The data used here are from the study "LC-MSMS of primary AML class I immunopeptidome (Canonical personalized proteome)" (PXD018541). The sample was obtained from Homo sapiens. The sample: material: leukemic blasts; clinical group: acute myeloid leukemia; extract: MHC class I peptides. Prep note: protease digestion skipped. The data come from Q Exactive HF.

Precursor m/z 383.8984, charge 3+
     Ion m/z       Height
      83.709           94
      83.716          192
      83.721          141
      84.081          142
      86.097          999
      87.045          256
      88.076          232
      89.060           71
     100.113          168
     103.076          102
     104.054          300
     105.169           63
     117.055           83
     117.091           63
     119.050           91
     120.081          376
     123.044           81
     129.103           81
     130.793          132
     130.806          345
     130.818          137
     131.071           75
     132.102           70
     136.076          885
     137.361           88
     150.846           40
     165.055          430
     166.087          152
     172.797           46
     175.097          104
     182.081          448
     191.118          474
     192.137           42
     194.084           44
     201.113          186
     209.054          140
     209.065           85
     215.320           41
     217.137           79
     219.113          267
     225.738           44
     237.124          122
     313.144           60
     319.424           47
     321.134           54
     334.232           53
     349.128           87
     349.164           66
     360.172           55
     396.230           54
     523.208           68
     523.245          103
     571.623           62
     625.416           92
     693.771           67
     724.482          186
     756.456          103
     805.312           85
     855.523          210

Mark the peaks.
182.081 y1 +Y, 625.416 b5, 724.482 b6 +V, 855.523 b7 +M, 120.081 b2-H2O(2+), 396.230 b3-NH3, 84.081 imm. K-NH3, 86.097 imm. L/I, 104.054 imm. M, 136.076 imm. Y

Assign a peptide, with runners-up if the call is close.
KQRVIVMLY
Est. probability: 98%

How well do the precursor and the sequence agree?
A theoretical m/z of 383.8986 puts the error at -0.5 ppm.

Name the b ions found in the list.
b5, b6 and b7.

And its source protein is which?
Nipped-B-like protein (NIPBL, Q6KC79), residues 1379 to 1387.

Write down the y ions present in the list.
y1.